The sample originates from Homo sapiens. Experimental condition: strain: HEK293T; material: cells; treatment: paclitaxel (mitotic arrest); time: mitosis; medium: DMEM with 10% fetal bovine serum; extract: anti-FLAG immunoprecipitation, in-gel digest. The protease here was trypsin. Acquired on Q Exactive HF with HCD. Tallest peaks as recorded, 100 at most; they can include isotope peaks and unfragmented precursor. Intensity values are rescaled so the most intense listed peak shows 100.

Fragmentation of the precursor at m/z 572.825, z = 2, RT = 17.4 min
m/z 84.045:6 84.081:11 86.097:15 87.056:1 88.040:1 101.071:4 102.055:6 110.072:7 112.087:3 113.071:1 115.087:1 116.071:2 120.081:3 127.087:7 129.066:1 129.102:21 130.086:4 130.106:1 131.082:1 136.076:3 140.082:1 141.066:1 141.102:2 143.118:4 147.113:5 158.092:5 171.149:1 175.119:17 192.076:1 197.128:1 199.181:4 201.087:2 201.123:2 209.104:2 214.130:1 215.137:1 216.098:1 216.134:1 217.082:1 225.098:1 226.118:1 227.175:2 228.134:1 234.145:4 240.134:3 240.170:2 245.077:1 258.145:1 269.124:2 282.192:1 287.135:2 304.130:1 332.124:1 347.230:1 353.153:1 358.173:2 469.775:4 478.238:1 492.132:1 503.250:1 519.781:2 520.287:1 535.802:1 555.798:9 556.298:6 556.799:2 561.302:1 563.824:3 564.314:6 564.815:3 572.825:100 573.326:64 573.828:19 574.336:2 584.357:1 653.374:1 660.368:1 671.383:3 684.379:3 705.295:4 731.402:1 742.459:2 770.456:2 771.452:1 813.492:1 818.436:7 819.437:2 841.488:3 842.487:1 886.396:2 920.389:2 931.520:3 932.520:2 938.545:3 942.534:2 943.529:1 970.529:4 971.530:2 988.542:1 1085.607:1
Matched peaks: 84.045 [imm E-H2O], 86.097 [imm L/I], 102.055 [imm E], 112.087 [imm R-NH3], 158.092 [y1-NH3], 175.119 [y1], 214.130 [b1], 240.134 [int SAV-H2O], 258.145 [int SAV], 287.135 [y2-NH3], 358.173 [y3-NH3], 561.302 [y5], 563.824 [precursor-H2O^2], 564.314 [precursor-NH3^2], 564.815 [precursor-NH3^2+i], 572.825 [precursor^2], 573.326 [precursor^2+i], 573.828 [precursor^2+2i], 584.357 [b5], 653.374 [b6-H2O], 660.368 [y6], 671.383 [b6], 731.402 [y7], 742.459 [a7], 770.456 [b7], 771.452 [b7+i], 813.492 [a8], 818.436 [y8], 819.437 [y8+i], 841.488 [b8], 842.487 [b8+i], 931.520 [y9], 932.520 [y9+i], 942.534 [a9], 943.529 [a9+i], 970.529 [b9], 971.530 [b9+i]
Putative peptide: [Carbamidomethyl]-RISAVSVAER (0.85)
Chemical formula: C47H85N17O16 | Intensity explained: 64% | Cleavages seen: 9 of 9 | Measured neutral mass: 1143.635 Da